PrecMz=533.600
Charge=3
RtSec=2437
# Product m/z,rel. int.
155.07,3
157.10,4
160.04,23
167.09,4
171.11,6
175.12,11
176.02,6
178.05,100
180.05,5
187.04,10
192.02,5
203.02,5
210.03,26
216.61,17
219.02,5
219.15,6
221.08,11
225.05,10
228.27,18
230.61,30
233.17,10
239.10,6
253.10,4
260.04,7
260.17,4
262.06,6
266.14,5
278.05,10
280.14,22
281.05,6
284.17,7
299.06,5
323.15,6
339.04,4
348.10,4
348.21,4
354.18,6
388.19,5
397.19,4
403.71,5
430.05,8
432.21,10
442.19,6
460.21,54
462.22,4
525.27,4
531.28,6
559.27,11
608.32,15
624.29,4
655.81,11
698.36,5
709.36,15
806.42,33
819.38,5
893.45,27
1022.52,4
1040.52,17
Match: HGAGHVFSPTGVNYR (confidence 99%)
PTMs: none; Formula: C71H103N23O20; Intensity explained: 42%; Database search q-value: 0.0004; Neutral mass: 1597.778 Da; Order not fixed by the main ion series: H1-G4, G11-Y14
Fragment annotation: 460.21 b5; 806.42 y7; 230.61 b5 2+; 893.45 y8; 280.14 b6 2+; 1040.52 y9; 608.32 y5; 709.36 y6; 559.27 b6; 175.12 y1; 432.21 a5; 323.15 b4; 442.19 b5-H2O; 531.28 a6; 403.71 y7 2+; 388.19 b8-H2O 2+; 397.19 b8 2+; 167.09 a2

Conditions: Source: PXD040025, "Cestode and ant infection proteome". Derived from Temnothorax nylanderi. Digest: trypsin. The spectra come from Q Exactive HF, and fragmentation was by HCD.